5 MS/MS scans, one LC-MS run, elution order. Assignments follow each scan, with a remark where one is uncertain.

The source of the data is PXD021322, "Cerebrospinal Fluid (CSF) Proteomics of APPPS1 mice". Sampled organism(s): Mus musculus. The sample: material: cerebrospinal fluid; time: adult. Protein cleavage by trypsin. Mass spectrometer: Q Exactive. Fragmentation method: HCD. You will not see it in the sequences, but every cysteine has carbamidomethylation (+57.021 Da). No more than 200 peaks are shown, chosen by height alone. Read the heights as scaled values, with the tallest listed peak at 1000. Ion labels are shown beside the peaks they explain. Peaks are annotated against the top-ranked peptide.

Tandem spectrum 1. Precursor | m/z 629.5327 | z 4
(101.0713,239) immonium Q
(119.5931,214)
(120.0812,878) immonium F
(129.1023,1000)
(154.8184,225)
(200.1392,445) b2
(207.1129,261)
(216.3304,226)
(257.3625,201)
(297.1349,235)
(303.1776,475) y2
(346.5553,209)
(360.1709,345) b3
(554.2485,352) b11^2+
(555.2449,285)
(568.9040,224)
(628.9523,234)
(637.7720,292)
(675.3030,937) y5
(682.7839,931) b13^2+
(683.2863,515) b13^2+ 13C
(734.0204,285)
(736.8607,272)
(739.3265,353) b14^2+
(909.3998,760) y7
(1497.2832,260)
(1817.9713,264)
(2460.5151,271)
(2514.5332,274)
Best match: AKCPPGAHACGPCLQSFQEDQR via the M+1 peak
Confidence: strong
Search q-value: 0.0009 | From protein: Neural proliferation differentiation and control protein 1 (Npdc1, Q64322) | Protein positions: 54-75 | Precursor neutral mass: 2514.102 Da (M+1 peak)

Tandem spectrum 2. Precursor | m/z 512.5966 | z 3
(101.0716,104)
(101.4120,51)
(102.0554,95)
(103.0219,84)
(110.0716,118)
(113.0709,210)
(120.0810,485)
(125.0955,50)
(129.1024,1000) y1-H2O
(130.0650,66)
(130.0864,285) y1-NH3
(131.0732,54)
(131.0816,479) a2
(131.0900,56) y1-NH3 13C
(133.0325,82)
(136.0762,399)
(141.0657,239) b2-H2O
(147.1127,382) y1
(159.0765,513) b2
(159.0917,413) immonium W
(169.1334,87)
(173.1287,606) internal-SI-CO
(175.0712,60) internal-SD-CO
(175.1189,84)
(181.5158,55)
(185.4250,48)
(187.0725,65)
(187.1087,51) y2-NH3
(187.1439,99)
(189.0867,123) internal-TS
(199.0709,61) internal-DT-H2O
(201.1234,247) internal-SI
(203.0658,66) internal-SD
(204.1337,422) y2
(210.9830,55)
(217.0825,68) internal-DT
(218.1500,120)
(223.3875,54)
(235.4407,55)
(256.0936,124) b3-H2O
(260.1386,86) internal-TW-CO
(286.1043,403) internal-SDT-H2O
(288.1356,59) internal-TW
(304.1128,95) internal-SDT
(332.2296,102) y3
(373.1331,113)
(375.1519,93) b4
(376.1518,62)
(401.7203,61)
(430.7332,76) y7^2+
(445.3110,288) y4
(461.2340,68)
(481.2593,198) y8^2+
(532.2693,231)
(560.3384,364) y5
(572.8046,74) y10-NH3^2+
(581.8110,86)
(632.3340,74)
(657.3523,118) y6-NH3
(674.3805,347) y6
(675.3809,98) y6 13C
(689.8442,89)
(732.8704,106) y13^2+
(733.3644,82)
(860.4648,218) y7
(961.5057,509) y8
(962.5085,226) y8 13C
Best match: ASDTSITWNN(deam)LKGK
Confidence: strong
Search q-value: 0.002 | Precursor neutral mass: 1534.768 Da

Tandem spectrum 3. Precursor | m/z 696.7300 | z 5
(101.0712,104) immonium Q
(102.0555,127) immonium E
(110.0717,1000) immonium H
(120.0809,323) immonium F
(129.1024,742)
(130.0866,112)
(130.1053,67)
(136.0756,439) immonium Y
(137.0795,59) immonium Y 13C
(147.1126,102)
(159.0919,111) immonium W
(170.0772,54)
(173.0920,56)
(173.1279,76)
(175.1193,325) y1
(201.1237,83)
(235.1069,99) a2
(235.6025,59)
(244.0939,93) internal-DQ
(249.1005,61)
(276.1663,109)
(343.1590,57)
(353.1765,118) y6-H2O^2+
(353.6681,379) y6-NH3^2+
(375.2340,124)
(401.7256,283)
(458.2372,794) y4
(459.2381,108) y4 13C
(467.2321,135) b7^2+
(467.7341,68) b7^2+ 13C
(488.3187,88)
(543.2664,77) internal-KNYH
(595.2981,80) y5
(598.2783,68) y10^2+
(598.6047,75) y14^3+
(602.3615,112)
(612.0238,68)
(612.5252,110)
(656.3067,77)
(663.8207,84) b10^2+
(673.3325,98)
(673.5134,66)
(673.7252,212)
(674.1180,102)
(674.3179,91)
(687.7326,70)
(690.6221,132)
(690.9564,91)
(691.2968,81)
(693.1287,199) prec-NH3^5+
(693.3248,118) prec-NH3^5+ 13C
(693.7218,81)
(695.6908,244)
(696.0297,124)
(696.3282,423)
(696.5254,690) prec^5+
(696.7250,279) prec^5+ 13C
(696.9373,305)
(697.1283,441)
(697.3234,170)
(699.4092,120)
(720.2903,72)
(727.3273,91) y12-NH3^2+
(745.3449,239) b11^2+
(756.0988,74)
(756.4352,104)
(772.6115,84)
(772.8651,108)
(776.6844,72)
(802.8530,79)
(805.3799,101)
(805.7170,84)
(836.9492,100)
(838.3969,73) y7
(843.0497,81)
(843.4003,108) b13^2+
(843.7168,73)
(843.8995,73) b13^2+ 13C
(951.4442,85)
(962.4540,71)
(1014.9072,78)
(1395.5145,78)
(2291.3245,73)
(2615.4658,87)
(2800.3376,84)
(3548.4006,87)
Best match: DFKKNYHMYVYPVHWQFN(deam)ELDQHPADR via the M+1 peak
Confidence: weak
Could also be: DFKKNYHMYVYPVHWQFNELDQHPADR via the M+2 peak [very weak]; DFKKNYHMYVYPVHWQFNELDQ(deam)HPADR via the M+1 peak [very weak]
The 1 Da shift has two readings: isotope or deamidation.
From protein: SPARC-like protein 1 (Sparcl1, P70663) | Protein positions: 566-592 | Precursor neutral mass: 3478.614 Da (M+1 peak)

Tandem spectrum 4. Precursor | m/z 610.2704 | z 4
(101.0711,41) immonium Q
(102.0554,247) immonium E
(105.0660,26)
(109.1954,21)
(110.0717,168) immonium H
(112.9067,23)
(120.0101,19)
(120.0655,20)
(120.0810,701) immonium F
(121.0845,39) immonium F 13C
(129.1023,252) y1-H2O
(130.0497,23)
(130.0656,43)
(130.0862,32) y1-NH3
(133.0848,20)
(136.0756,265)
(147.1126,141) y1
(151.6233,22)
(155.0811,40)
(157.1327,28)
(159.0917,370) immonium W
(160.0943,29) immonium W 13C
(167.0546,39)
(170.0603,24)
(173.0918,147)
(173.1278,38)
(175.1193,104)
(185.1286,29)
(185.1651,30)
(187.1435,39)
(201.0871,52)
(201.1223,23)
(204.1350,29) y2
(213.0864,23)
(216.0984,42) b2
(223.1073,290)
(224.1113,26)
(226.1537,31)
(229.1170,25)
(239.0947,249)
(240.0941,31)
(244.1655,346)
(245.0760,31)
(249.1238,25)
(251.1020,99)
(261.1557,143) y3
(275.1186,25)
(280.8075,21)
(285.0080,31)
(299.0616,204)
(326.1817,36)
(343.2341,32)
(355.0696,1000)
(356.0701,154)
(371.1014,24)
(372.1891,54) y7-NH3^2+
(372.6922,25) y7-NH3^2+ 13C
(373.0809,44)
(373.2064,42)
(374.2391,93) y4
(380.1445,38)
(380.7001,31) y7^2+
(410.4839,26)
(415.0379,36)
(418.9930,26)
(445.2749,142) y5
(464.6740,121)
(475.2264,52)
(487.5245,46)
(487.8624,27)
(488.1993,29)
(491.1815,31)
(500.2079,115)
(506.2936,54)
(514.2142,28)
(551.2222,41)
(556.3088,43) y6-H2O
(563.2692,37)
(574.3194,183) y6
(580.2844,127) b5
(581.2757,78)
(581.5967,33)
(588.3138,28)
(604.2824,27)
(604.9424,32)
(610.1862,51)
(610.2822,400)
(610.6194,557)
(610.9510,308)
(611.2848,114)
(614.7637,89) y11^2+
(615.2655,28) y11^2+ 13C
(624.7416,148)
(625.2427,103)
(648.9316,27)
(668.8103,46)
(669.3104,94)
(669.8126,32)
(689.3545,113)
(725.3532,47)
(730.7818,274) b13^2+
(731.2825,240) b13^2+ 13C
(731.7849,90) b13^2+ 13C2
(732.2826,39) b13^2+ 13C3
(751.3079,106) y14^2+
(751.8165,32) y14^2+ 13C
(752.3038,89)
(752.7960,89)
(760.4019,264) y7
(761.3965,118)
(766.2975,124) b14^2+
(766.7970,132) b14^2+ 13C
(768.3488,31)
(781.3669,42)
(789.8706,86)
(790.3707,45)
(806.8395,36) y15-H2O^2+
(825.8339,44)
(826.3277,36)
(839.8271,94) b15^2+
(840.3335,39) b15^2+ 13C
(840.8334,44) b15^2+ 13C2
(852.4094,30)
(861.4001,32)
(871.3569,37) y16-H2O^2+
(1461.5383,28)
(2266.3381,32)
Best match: SQHVQVEEGSEPDAFWEALGGK, carrying a calcium ion in place of two protons (+37.947 Da) at an undetermined site
Confidence: strong
From protein: Gelsolin (Gsn, P13020) | Protein positions: 625-646 | Precursor neutral mass: 2437.052 Da

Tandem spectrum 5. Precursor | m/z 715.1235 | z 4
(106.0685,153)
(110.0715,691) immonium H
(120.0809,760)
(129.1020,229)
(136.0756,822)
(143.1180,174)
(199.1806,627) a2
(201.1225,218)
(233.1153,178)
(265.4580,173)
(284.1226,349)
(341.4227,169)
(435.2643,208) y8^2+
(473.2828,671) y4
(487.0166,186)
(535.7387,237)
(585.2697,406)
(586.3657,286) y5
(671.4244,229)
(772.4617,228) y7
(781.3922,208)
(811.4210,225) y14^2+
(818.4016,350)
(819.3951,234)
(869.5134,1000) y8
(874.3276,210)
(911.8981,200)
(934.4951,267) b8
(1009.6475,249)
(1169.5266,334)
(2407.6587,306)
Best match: LLNLHDLDVSDNQLEHMPSVIQGLR via the M+1 peak
Confidence: strong
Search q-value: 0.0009 | From protein: Vasorin (Vasn, Q9CZT5) | Protein positions: 216-240 | Precursor neutral mass: 2856.465 Da (M+1 peak)